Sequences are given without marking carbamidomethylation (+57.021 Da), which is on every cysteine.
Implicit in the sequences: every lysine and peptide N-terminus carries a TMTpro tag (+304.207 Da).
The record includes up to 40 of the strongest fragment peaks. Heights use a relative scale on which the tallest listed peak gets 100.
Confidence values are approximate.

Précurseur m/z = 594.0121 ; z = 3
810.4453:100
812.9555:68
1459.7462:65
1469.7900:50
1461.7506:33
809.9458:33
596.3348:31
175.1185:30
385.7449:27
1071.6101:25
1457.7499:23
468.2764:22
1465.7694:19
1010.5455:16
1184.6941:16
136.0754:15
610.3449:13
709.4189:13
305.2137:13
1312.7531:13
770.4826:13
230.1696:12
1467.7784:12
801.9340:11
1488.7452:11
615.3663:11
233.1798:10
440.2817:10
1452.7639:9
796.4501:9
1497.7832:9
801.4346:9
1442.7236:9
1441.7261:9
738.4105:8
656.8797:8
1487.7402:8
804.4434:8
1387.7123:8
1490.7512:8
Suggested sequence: YQISVN(deam)KYR
Match probability: 99%
Modifications: deamidation on N6
Monoisotopic mass: 1779.0176 Da
Mass error: -1.8 ppm
Backbone bonds with an ion: 6 of 8
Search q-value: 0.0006
Taxon: Homo sapiens
Assigned peaks: 175.12 -> y1 | 770.48 -> y3 | 385.74 -> y3^2 | 1071.61 -> y6 | 1184.69 -> y7 | 1312.75 -> y8 | 656.88 -> y8^2 | 468.28 -> b1 | 596.33 -> b2 | 709.42 -> b3 | 796.45 -> b4 | 1010.55 -> b6 | 440.28 -> a1 | 136.08 -> Y immonium | 305.21 -> intact tag

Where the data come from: Taxon: Homo sapiens. The peptides result from digestion with trypsin. The instrument in this experiment was Orbitrap Exploris 480; ions were fragmented by HCD.